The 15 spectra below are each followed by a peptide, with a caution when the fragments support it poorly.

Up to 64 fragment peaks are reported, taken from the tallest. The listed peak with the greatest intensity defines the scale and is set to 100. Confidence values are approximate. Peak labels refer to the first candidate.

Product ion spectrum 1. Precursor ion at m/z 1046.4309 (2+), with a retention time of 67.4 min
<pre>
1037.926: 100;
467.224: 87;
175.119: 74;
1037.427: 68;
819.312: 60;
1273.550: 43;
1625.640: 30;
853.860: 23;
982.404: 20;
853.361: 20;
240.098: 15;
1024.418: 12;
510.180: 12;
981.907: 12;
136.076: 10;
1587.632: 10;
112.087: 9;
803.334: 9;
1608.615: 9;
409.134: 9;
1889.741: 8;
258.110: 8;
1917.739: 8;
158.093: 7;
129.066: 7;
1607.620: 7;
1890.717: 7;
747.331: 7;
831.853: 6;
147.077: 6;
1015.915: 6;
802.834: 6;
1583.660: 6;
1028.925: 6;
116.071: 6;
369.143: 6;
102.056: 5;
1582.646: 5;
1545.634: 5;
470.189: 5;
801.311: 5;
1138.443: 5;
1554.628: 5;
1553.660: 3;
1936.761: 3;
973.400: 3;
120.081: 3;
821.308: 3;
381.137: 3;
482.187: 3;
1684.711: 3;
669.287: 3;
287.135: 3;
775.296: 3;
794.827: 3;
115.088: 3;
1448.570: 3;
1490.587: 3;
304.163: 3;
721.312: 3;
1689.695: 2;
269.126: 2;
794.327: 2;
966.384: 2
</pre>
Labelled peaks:
- 102.06: a1
- 112.09: imm. R-NH3
- 120.08: imm. F
- 136.08: imm. Y
- 158.09: y1-NH3
- 175.12: y1
- 240.10: b2-H2O
- 258.11: b2
- 287.14: y2-NH3
- 304.16: y2
- 381.14: a3
- 409.13: b3
- 467.22: y3
- 482.19: a4
- 510.18: b4
- 669.29: y5
- 801.31: b7-H2O
- 819.31: b7
- 966.38: b8
- 973.40: y15-NH3^2+
- 981.91: y15^2+
- 982.40: y15^2+ iso1
- 1037.43: parent-H2O^2+
- 1037.93: parent-NH3^2+
- 1273.55: y9
- 1607.62: b13-H2O
- 1608.62: b13-NH3
- 1625.64: b13
- 1889.74: a15
- 1917.74: b15
Putative peptide: EQETPPDFFYFSDYER + a sodium ion in place of a proton (+21.982 Da) (site open)
Match confidence: very likely
Close rivals: n/a
Protein: Extracellular serine/threonine protein kinase FAM20C (FAM20C, Q8IXL6); Location: 292-307; Taxon: Homo sapiens

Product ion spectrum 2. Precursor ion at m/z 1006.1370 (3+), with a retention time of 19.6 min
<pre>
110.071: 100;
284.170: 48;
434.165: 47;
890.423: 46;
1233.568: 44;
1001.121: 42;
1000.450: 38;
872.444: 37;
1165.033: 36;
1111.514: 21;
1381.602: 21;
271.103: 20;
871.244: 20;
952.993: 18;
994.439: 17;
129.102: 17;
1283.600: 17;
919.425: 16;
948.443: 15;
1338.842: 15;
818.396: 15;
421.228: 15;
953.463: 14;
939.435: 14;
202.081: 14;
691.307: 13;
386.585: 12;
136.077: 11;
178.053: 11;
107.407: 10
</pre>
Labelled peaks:
- 110.07: imm. H
- 129.10: y1-H2O
- 136.08: imm. Y
- 202.08: b2
- 271.10: b3-H2O
- 284.17: y2
- 421.23: y3
- 434.17: b4-H2O
- 691.31: b14^2+
- 818.40: y14^2+
- 948.44: y8
- 1000.45: parent-NH3^3+
- 1111.51: y9
- 1165.03: y22^2+
- 1233.57: y23^2+
- 1381.60: b14
Putative peptide: NSSYVHGGVDASGKPQEAVYGQNDIHHK, carrying a sodium ion in place of a proton (+21.982 Da) at an undetermined site
Match confidence: toss-up
Close rivals: n/a

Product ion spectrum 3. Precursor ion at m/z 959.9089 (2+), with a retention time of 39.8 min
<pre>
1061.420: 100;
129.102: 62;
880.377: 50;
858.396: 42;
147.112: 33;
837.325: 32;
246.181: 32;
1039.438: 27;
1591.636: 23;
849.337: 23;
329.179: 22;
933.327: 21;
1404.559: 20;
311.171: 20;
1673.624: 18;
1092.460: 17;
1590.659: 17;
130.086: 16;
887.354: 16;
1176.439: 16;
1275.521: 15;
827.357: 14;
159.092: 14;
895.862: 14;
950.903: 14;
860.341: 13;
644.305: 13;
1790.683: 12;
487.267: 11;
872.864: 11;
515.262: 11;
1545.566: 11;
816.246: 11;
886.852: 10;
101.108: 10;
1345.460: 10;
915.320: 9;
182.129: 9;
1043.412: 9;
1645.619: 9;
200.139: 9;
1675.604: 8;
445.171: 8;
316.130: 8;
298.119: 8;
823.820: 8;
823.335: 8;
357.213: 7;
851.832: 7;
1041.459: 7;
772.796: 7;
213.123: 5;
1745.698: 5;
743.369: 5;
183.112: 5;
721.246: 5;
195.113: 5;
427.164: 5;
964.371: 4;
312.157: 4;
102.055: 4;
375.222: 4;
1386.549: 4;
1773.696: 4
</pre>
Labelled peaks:
- 101.11: a1
- 102.06: imm. E
- 129.10: y1-H2O
- 130.09: y1-NH3
- 147.11: y1
- 159.09: imm. W
- 182.13: b2-H2O
- 183.11: b2-NH3
- 200.14: b2
- 246.18: y2
- 298.12: internal EW-H2O
- 311.17: b3-H2O
- 312.16: b3-NH3
- 316.13: internal EW
- 329.18: b3
- 357.21: y3-H2O
- 375.22: y3
- 445.17: internal EWE
- 487.27: a4
- 515.26: b4
- 644.31: b5
- 743.37: b6
- 772.80: b12^2+
- 816.25: internal PD(+21.98)YC(+57.02)EE
- 827.36: y6
- 837.33: b13^2+
- 851.83: y13-NH3^2+
- 858.40: b7
- 860.34: y13^2+
- 886.85: b14^2+
- 887.35: y14-NH3^2+
- 895.86: y14^2+
- 950.90: parent-H2O^2+
- 964.37: y7
- 1043.41: y8-H2O
- 1061.42: y8
- 1092.46: b9
- 1176.44: y9
- 1275.52: y10
- 1386.55: y11-H2O
- 1404.56: y11
- 1590.66: y12
- 1673.62: b13
- 1773.70: y14-NH3
Putative peptide: KAEWEVDPDYC(+57.02)EEVK with a sodium ion in place of a proton (+21.982 Da) (unlocalised)
Match confidence: very likely
Close rivals: n/a
Protein: Extracellular serine/threonine protein kinase FAM20C (FAM20C, Q8IXL6); Location: 416-430; Taxon: Homo sapiens

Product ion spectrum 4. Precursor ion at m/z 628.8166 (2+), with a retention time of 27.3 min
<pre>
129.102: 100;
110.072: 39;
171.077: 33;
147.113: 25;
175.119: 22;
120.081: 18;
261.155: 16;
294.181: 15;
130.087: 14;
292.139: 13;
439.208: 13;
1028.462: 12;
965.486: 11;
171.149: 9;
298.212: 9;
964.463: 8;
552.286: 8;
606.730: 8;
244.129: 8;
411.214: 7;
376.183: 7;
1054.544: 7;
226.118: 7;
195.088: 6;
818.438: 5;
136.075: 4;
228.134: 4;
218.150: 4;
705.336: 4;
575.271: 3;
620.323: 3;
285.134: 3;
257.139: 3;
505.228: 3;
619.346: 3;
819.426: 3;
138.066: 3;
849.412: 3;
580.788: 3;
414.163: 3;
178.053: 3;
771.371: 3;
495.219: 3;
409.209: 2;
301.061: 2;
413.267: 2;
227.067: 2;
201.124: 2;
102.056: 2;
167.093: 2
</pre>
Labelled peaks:
- 102.06: imm. E
- 110.07: imm. H
- 120.08: imm. F
- 129.10: y1-H2O
- 130.09: y1-NH3
- 147.11: y1
- 244.13: y2-NH3
- 261.16: y2
- 292.14: b3
- 376.18: y3
- 411.21: a4
- 439.21: b4
- 505.23: y4
- 552.29: b5
- 705.34: y6
- 818.44: y7
- 965.49: y8
Putative peptide: PGHFISIEDNK
Match confidence: near certain
Close rivals: n/a
Chemical formula: C56H85N15O18; Calculated monoisotopic mass: 1255.6197 Da; Explained intensity: 59%; Protein: Mitochondrial tRNA-specific 2-thiouridylase 1 (TRMU, O75648); Location: 241-251; Taxon: Homo sapiens

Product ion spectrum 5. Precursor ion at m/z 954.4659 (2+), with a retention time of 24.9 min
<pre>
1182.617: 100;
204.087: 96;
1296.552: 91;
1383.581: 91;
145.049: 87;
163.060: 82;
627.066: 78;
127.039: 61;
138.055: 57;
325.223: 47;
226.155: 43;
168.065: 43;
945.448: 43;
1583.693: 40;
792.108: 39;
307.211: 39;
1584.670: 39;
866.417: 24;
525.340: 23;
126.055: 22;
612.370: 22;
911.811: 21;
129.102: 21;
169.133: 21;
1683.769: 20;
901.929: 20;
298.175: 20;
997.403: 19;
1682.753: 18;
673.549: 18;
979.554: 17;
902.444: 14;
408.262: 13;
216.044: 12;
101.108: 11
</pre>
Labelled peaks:
- 101.11: a1
- 226.16: b2
- 298.18: internal PVT
- 307.21: b3-H2O
- 325.22: b3
- 408.26: b4-H2O
- 525.34: b5
- 612.37: b6
- 866.42: b17^2+
- 901.93: b18^2+
- 945.45: parent-H2O^2+
- 997.40: y10
- 1296.55: y13
- 1383.58: y14
- 1583.69: y16
- 1682.75: y17
- 1683.77: y17 iso1
Putative peptide: KPVTVSPTTPTSPTEGEAS + a sodium ion in place of a proton (+21.982 Da) (site open)
Match confidence: toss-up
Close rivals: n/a

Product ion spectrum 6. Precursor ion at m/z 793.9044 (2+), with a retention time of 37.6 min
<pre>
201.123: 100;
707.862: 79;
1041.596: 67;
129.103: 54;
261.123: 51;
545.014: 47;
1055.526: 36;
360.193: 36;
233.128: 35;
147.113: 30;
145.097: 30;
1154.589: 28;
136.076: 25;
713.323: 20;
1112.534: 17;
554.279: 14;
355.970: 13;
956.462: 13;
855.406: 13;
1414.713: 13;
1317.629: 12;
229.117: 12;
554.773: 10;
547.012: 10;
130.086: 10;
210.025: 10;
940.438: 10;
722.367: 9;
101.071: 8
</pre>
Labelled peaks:
- 101.07: imm. Q
- 129.10: y1-H2O
- 130.09: y1-NH3
- 136.08: imm. Y
- 145.10: a2
- 147.11: y1
- 360.19: internal PYV
- 707.86: y13^2+
- 855.41: y8
- 956.46: y9
- 1055.53: y10
- 1112.53: b11
- 1154.59: y11
- 1414.71: y13
Putative peptide: TAPYVVTGSVDQTVK + a sodium ion in place of a proton (+21.982 Da) (site open)
Match confidence: very likely
Close rivals: n/a
Protein: Platelet-activating factor acetylhydrolase IB subunit beta (PAFAH1B1, P43034); Location: 391-405; Taxon: Homo sapiens

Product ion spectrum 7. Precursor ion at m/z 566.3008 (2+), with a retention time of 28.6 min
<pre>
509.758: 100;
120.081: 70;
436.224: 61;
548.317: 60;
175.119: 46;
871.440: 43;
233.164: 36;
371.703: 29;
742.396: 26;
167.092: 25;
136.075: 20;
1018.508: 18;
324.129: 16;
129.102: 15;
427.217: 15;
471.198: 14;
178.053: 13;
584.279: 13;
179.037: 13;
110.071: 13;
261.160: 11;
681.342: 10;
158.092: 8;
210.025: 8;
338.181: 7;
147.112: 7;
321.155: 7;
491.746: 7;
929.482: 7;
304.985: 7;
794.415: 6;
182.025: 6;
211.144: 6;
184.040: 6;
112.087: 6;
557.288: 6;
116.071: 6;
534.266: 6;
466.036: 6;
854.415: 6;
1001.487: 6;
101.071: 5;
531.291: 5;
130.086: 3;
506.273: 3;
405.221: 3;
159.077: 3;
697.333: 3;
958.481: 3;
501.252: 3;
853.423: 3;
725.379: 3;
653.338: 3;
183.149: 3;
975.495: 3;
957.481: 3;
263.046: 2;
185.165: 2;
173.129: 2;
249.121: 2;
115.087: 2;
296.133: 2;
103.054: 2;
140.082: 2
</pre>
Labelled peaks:
- 110.07: imm. H
- 112.09: imm. R-NH3
- 120.08: imm. F
- 136.08: imm. Y
- 158.09: y1-NH3
- 175.12: y1
- 183.15: internal PL-CO
- 211.14: internal PL
- 233.16: a2
- 261.16: b2
- 296.13: internal EH(+57.02)-CO
- 321.16: y2-NH3
- 324.13: internal EH(+57.02)
- 338.18: y2
- 371.70: y5^2+
- 405.22: internal H(+57.02)PL
- 427.22: y6-H2O^2+
- 436.22: y6^2+
- 471.20: internal FEH(+57.02)
- 509.76: y7^2+
- 531.29: y4-NH3
- 534.27: internal EH(+57.02)PL
- 548.32: y4
- 584.28: b4
- 742.40: y5
- 794.42: b6
- 853.42: y6-H2O
- 854.42: y6-NH3
- 871.44: y6
- 929.48: a7
- 957.48: b7
- 958.48: b7 iso1
- 1001.49: y7-NH3
- 1018.51: y7
Putative peptide: LFEH(+57.02)PLYR
Match confidence: likely
Close rivals: n/a

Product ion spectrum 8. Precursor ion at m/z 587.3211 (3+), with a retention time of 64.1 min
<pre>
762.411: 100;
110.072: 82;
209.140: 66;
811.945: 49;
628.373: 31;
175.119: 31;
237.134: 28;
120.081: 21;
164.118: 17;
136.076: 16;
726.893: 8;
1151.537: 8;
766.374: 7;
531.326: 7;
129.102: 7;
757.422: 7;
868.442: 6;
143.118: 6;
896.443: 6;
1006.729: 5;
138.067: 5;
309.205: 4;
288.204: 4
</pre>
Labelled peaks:
- 110.07: imm. H
- 120.08: imm. F
- 175.12: y1
- 209.14: a2
- 237.13: b2
- 531.33: y5
- 628.37: y6
- 726.89: y14^2+
- 762.41: y15^2+
- 811.95: y16^2+
Putative peptide: HVAFSGLVGLEPATLAR, carrying a sodium ion in place of a proton (+21.982 Da) at an undetermined site
Match confidence: toss-up
Close rivals: n/a

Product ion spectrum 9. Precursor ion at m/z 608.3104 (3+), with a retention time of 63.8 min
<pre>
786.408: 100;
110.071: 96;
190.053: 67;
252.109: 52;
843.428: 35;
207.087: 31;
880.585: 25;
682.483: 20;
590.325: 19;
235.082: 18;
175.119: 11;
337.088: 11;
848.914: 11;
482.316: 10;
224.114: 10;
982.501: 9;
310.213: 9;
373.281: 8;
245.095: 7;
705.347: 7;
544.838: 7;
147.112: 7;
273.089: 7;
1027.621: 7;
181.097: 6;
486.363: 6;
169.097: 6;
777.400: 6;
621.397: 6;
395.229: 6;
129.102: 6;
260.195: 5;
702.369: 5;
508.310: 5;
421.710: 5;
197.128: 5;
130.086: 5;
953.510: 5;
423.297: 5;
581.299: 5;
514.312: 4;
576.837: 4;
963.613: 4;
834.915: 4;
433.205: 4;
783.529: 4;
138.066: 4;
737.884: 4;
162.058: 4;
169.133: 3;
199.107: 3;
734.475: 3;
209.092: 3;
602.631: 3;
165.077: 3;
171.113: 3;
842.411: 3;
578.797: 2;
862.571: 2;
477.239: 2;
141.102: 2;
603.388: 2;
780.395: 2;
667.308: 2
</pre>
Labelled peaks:
- 110.07: imm. H
- 141.10: internal PA-CO
- 169.10: internal PA
- 175.12: y1
- 224.11: a2
- 235.08: b2-NH3
- 252.11: b2
- 421.71: y7^2+
- 433.21: internal PAIE(+21.98)
- 477.24: y4
- 590.33: y5
- 602.63: parent-NH3^3+
- 702.37: y12^2+
- 705.35: y6
- 737.88: y13^2+
- 777.40: y14-H2O^2+
- 786.41: y14^2+
- 834.92: y15-NH3^2+
- 842.41: y7
- 843.43: y15^2+
Putative peptide: HNPAIEALLHDLSSQR plus a sodium ion in place of a proton (+21.982 Da), site not determined
Match confidence: very likely
Close rivals: n/a
Protein: Extracellular serine/threonine protein kinase FAM20C (FAM20C, Q8IXL6); Location: 242-257; Taxon: Homo sapiens

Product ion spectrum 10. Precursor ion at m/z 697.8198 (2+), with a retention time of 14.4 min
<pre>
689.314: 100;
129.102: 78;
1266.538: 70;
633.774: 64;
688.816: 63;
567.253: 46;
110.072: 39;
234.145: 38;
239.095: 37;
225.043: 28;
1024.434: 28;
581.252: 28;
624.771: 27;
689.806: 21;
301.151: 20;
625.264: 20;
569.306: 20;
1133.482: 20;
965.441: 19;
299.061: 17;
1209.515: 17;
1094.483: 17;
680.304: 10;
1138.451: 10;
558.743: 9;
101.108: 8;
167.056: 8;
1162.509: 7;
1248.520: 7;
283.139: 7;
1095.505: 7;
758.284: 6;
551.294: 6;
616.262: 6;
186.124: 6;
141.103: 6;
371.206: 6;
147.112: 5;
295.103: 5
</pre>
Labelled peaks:
- 101.11: a1
- 110.07: imm. H
- 129.10: y1-H2O
- 147.11: y1
- 186.12: b2
- 234.15: y2
- 283.14: b3-H2O
- 301.15: b3
- 371.21: y3
- 581.25: b10^2+
- 616.26: b11-NH3^2+
- 624.77: b11^2+
- 625.26: y11-NH3^2+
- 633.77: y11^2+
- 688.82: parent-H2O^2+
- 689.31: parent-NH3^2+
- 965.44: y8
- 1024.43: b9
- 1094.48: y9
- 1209.52: y10
- 1248.52: b11
- 1266.54: y11
Putative peptide: KGDEC(+57.02)ELLGHSK + a sodium ion in place of a proton (+21.982 Da) (site open)
Match confidence: very likely
Close rivals: n/a
Protein: Elongation factor Tu, mitochondrial (TUFM, P49411); Location: 289-300; Taxon: Homo sapiens

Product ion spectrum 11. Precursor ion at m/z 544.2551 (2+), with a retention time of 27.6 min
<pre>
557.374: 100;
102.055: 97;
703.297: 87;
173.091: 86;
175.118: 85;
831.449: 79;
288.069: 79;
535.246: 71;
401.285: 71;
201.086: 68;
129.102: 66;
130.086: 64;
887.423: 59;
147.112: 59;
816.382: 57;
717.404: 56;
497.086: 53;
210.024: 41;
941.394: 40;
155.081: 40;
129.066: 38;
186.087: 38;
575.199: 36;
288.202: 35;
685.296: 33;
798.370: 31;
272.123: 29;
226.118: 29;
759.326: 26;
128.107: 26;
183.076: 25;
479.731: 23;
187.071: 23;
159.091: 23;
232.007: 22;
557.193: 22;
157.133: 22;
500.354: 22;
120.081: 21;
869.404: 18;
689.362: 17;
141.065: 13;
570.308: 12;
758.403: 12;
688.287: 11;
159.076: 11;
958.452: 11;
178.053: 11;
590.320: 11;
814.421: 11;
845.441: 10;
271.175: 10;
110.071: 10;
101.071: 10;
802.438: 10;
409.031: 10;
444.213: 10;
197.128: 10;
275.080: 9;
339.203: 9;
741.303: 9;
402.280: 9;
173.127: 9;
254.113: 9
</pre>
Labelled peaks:
- 101.07: internal GA-CO
- 102.06: a1
- 120.08: imm. F
- 129.07: internal GA
- 129.10: y1-H2O
- 130.09: y1-NH3
- 147.11: y1
- 173.09: a2
- 183.08: b2-H2O
- 186.09: internal GAG
- 201.09: b2
- 254.11: b3-H2O
- 272.12: b3
- 444.21: y9^2+
- 479.73: y10^2+
- 535.25: parent-H2O^2+
- 703.30: y7
- 798.37: y8-H2O
- 816.38: y8
- 869.40: y9-H2O
- 887.42: y9
- 941.39: b10
- 958.45: y10
Putative peptide: EAALGAGFSDK plus a sodium ion in place of a proton (+21.982 Da), site not determined
Match confidence: very likely
Close rivals: n/a
Protein: Trifunctional enzyme subunit beta, mitochondrial (HADHB, P55084); Location: 118-128; Taxon: Homo sapiens

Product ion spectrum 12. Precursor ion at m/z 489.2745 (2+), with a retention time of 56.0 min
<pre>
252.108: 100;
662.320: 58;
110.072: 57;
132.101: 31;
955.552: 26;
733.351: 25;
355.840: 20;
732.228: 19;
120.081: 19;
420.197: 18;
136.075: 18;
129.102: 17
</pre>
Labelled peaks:
- 110.07: imm. H
- 132.10: y1
- 252.11: b2
- 420.20: b4
- 662.32: b6
Putative peptide: HNPAIEALL
Match confidence: near certain
Close rivals: n/a
Chemical formula: C44H72N12O13; Calculated monoisotopic mass: 976.5342 Da; Explained intensity: 65%; Protein: Extracellular serine/threonine protein kinase FAM20C (FAM20C, Q8IXL6); Location: 242-250; Taxon: Homo sapiens

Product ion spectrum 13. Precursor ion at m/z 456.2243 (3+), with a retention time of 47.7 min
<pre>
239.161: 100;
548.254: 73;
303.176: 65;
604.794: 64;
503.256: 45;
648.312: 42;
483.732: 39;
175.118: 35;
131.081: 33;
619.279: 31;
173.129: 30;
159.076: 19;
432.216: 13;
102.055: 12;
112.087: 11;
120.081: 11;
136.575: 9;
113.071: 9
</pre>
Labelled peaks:
- 102.06: imm. E
- 112.09: imm. R-NH3
- 131.08: a2
- 159.08: b2
- 175.12: y1
- 303.18: y2
- 432.22: y3
- 483.73: y9^2+
- 503.26: y4
- 548.25: y10^2+
- 604.79: y11^2+
- 648.31: y12^2+
Putative peptide: ASLEAAIADAEQR with a sodium ion in place of a proton (+21.982 Da); the site is not settled
Match confidence: very likely
Close rivals: n/a
Protein: Keratin, type II cytoskeletal 8 (KRT8, P05787); Location: 329-341; Taxon: Homo sapiens

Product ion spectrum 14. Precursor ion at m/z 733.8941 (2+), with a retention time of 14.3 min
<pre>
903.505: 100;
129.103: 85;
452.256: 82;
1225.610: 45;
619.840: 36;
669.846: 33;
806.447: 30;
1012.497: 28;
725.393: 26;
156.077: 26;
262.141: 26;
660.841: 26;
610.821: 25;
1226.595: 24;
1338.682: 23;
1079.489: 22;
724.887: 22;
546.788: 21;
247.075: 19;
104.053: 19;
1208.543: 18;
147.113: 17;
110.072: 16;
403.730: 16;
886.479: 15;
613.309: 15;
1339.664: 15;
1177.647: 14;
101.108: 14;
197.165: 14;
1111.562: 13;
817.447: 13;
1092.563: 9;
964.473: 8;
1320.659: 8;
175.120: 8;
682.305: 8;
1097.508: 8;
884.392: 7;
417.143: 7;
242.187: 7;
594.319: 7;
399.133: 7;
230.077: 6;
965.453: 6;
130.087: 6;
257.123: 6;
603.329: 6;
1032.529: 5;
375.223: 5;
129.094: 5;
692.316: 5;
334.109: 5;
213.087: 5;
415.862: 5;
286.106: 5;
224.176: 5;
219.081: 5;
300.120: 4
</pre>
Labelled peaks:
- 101.11: a1
- 129.10: y1-H2O
- 130.09: y1-NH3
- 147.11: y1
- 224.18: b2-H2O
- 242.19: b2
- 262.14: y2
- 375.22: y3
- 546.79: b9^2+
- 594.32: b10-H2O^2+
- 603.33: b10^2+
- 613.31: y10^2+
- 660.84: b11^2+
- 669.85: y11^2+
- 724.89: parent-H2O^2+
- 725.39: parent-NH3^2+
- 964.47: b8
- 1012.50: y8
- 1092.56: b9
- 1111.56: y9
- 1225.61: y10
- 1320.66: b11
- 1338.68: y11
Putative peptide: KLNVTEQEKIDK, carrying a sodium ion in place of a proton (+21.982 Da) at an undetermined site
Match confidence: very likely
Close rivals: n/a
Protein: Alpha-enolase (ENO1, P06733); Location: 81-92; Taxon: Homo sapiens

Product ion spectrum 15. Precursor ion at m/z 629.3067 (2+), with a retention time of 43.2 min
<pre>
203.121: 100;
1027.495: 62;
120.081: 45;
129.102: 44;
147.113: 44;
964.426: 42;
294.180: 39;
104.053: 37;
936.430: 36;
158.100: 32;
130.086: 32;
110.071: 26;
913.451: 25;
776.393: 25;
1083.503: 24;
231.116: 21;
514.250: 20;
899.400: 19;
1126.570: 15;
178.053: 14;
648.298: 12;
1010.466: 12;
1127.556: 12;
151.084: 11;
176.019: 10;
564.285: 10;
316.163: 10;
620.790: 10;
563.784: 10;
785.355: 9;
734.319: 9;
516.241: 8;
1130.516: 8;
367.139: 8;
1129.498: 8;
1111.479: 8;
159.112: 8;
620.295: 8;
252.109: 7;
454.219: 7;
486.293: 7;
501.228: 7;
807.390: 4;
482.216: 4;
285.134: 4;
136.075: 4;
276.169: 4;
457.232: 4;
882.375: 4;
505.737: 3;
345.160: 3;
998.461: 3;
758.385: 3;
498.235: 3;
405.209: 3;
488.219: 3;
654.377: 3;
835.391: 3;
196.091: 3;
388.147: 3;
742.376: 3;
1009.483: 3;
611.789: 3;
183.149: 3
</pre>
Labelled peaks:
- 104.05: imm. M
- 110.07: imm. H
- 120.08: imm. F
- 129.10: y1-H2O
- 130.09: y1-NH3
- 147.11: y1
- 203.12: a2
- 231.12: b2
- 252.11: internal NH
- 276.17: y2-H2O
- 285.13: internal HF
- 294.18: y2
- 345.16: b3
- 454.22: a4
- 457.23: y7^2+
- 482.22: b4
- 498.24: y4-H2O
- 505.74: y8-NH3^2+
- 514.25: y8^2+
- 516.24: y4
- 563.78: y9^2+
- 564.29: y9^2+ iso1
- 620.30: parent-H2O^2+
- 620.79: parent-NH3^2+
- 742.38: b6
- 758.39: y6-H2O
- 776.39: y6
- 913.45: y7
- 936.43: a8
- 964.43: b8
- 1009.48: y8-H2O
- 1010.47: y8-NH3
- 1027.50: y8
- 1126.57: y9
Putative peptide: MVNHFIAEFK and a sodium ion in place of a proton (+21.982 Da), position not fixed by the fragments
Match confidence: very likely
Close rivals: n/a
Protein: Heat shock cognate 71 kDa protein (HSPA8, P11142); Location: 237-246; Taxon: Homo sapiens

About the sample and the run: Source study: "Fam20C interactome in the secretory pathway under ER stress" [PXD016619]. Sample species: Homo sapiens. The sample: strain: HepG2; material: cells; genotype: FLAG-tagged Fam20C overexpression; extract: anti-FLAG immunoprecipitation, in-gel digest. Enzymatic digestion was performed using trypsin. Fragmentation was carried out by HCD, with Q Exactive as the instrument.